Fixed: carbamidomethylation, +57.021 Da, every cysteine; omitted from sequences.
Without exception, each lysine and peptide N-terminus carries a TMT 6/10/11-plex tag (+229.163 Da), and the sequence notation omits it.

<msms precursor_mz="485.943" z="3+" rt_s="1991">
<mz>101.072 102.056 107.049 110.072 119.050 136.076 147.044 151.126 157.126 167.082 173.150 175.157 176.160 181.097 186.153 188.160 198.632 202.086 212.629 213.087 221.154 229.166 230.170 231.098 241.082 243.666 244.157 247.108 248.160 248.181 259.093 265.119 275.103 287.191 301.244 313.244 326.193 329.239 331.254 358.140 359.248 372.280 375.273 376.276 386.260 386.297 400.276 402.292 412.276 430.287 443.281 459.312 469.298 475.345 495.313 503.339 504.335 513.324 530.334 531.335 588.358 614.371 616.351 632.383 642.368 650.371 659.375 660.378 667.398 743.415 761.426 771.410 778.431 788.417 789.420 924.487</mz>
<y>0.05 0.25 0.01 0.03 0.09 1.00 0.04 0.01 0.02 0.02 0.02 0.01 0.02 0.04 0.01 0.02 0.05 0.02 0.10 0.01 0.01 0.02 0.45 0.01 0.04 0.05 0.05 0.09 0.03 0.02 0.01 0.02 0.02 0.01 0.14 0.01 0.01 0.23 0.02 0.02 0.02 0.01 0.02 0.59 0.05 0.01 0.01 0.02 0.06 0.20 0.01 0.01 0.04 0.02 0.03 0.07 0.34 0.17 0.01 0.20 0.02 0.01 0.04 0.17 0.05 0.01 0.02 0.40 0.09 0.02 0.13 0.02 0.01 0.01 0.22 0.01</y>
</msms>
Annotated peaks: y1 (376.276) | y2 (504.335) | y3 (667.398) | b1 (329.239) | b2 (430.287) | b3 (531.335) | b4 (660.378) | b5 (789.420) | y1-NH3 (359.248) | y2-NH3²⁺ (244.157) | y3-NH3 (650.371) | y4-H2O (778.431) | b2-H2O (412.276) | b3-H2O (513.324) | b4-H2O (642.368) | b5-H2O (771.410) | a1 (301.244) | a2 (402.292) | a3 (503.339) | a4 (632.383) | a5 (761.426) | int. TE-H2O (213.087) | int. TE (231.098) | int. EE-H2O (241.082) | int. EE (259.093) | imm Q (101.072) | imm E (102.056) | imm Y (136.076) | tag ion (230.170)
Top candidate: VTTEEYQK, probability 0.99
Chemical formula: C59[13C]8H108N12[15N]2O21
Theoretical neutral mass: 1454.8023 Da
Cleavages seen: 7 of 7
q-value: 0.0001
Order taken from the database: none

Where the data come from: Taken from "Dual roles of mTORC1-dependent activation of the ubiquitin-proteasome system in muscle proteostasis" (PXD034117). The sample material stems from Mus musculus. Experimental condition: material: skeletal muscle. Peptides were produced with trypsin as the protease. MS/MS acquired on Q Exactive HF.